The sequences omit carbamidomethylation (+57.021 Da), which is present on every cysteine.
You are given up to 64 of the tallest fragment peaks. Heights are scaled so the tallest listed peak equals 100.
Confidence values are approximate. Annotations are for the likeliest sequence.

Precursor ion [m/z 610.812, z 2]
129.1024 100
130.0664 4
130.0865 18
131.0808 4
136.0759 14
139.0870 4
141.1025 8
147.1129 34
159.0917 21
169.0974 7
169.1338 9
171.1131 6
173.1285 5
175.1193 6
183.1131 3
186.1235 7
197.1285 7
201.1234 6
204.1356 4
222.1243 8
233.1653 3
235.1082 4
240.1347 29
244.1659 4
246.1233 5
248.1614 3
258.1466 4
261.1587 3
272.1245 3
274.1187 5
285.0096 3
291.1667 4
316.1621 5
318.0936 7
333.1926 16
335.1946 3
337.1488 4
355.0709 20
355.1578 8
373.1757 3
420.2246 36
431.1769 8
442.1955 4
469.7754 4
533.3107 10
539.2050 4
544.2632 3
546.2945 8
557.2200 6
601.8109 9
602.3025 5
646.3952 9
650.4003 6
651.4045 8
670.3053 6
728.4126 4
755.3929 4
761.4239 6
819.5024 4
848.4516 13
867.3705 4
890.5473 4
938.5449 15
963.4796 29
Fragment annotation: y1 +K = 147.1129 | y2 +W = 333.1926 | y3 +S = 420.2246 | y4 +I = 533.3107 | y5 +L = 646.3952 | y6 +D = 761.4239 | y7 +S = 848.4516 | y8 +N[+0.9840] = 963.4796 | y9++ +K = 546.2945 | b2 +EK = 258.1466 | b3 +N[+0.9840] = 373.1757 | y1-H2O = 129.1024 | y1-NH3 = 130.0865 | y2-NH3 = 316.1621 | b2-H2O = 240.1347 | b3-H2O = 355.1578 | b4-H2O = 442.1955 | b5-H2O = 557.2200 | b6-H2O = 670.3053 | precursor-H2O++ = 601.8109 | precursor-NH3++ = 602.3025 | internal IS-CO = 173.1285 | internal IS-H2O = 183.1131 | internal IS = 201.1234 | internal SW-CO = 246.1233 | internal SW = 274.1187 | internal N[+0.9840]SD = 318.0936 | internal N[+0.9840]SDL = 431.1769 | imm. W = 159.0917
ID: EKN[+0.9840]SDLISWK
Posterior probability: 99%
Modified residues: deamidation on N3
Elemental formula: C54H85N13O19
Intensity explained: 67%
Bond coverage: 9 of 9
Neutral mass: 1219.609 Da
Order not fixed by the main ion series: none

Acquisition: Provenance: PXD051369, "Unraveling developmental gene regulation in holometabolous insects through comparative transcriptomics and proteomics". Sample: Bombyx mori. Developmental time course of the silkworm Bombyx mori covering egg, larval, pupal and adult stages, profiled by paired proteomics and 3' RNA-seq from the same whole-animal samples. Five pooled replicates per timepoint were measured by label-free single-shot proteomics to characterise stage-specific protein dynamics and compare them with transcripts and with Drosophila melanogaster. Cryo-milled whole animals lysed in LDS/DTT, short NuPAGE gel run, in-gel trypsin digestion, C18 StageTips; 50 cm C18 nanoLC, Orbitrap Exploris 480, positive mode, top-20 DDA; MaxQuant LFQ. Recorded for this sample: material: whole animal; time: egg, freshly laid (white); stage: egg. Proteins were proteolysed with trypsin. Instrument used: Orbitrap Exploris 480. Fragmentation used: HCD.